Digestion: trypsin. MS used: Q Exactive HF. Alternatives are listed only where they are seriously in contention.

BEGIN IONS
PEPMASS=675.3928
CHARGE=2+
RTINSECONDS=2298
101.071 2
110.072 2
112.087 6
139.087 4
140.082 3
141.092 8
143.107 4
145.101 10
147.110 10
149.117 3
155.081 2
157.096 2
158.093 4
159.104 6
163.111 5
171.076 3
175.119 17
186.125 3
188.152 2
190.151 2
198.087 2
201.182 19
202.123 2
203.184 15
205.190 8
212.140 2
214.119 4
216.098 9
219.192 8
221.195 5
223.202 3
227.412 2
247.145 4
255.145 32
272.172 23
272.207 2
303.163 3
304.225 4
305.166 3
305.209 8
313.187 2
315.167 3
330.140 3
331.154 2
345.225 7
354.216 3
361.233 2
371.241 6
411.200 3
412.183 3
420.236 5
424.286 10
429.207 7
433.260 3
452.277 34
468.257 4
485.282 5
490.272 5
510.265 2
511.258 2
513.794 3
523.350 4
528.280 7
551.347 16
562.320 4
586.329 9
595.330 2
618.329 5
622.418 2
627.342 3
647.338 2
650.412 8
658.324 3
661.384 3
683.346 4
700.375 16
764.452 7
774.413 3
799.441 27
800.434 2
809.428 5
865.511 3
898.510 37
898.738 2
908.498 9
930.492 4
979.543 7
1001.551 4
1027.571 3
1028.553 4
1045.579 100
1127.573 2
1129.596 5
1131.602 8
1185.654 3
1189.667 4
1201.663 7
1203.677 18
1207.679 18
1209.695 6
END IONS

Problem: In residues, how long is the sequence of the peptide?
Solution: The peptide is 9 residues long.

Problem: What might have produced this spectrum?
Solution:
#1 [+304.2054]-FVVNTNVPR, 0.99

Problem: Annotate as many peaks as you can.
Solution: 175.119: y(1) | 272.172: y(2) | 371.241: y(3) | 485.282: y(4) | 586.329: y(5) | 700.375: y(6) | 799.441: y(7) | 898.510: y(8) | 452.277: b(1) | 551.347: b(2) | 650.412: b(3) | 764.452: b(4) | 865.511: b(5) | 979.543: b(6) | 158.093: y(1)-NH3 | 255.145: y(2)-NH3 | 354.216: y(3)-NH3 | 468.257: y(4)-NH3 | 683.346: y(6)-NH3 | 424.286: a(1) | 523.350: a(2) | 622.418: a(3) | 313.187: int(VVN) | 315.167: int(VNT) | 330.140: int(NTN) | 429.207: int(VNTN) | 112.087: Imm-R-NH3 | 305.209: whole tag

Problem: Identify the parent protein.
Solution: Macrophage migration inhibitory factor (MIF, A0A452FQK5), residues 4 to 12.

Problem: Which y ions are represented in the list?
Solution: y1, y2, y3, y4, y5, y6, y7 and y8.

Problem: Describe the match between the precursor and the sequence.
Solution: The calculated value is m/z 675.3958, and the resulting error is -4.4 ppm.